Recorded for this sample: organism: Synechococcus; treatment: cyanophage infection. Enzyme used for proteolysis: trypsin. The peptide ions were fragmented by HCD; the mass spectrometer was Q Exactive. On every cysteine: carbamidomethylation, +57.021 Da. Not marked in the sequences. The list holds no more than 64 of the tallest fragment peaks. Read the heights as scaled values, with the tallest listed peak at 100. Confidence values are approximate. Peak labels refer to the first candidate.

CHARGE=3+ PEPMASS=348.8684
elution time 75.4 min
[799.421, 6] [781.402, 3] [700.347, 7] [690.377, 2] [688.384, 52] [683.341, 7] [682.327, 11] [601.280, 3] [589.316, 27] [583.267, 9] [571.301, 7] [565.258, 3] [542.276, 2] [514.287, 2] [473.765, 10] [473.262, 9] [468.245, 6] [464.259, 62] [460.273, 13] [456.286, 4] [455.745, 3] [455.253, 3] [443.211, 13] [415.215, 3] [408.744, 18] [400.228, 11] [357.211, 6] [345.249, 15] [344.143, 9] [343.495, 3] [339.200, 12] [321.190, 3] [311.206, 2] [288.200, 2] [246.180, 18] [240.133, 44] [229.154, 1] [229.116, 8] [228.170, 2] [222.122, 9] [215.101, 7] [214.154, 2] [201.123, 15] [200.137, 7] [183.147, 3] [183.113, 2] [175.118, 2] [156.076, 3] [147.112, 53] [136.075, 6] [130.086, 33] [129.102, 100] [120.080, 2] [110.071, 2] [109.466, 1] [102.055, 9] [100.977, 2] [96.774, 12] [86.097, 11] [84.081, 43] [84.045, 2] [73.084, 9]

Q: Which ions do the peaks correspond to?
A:
y1 +K 147.11
y2 +V 246.18
y3 +V 345.25
y4 +D 460.27
y5 +E 589.32
y6 +V 688.38
y7^2 +K 408.74
y8^2 +E 473.26
b2 +VE 229.12
b3 +K 357.21
b4 +V 456.29
b6 +ED 700.35
b7 +V 799.42
y1-H2O 129.10
y1-NH3 130.09
y2-H2O 228.17
y2-NH3 229.15
y5-H2O 571.30
y7-NH3^2 400.23
y8-H2O^2 464.26
b3-H2O 339.20
b7-H2O 781.40
a2 201.12
int. DV 215.10
int. VED 344.14
int. VEDV 443.21
immonium E-H2O 84.05
immonium K-NH3 84.08
immonium E 102.06
y8^2+i 473.77

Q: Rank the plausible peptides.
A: VEKVEDVVK 0.99

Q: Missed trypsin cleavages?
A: 1, namely after K3.

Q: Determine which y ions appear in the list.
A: y1, y2, y3, y4, y5, y6, y7 and y8.

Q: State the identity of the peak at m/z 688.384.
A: It is y6 at m/z 688.384: the last 6 residues (VEDVVK), charge 1+.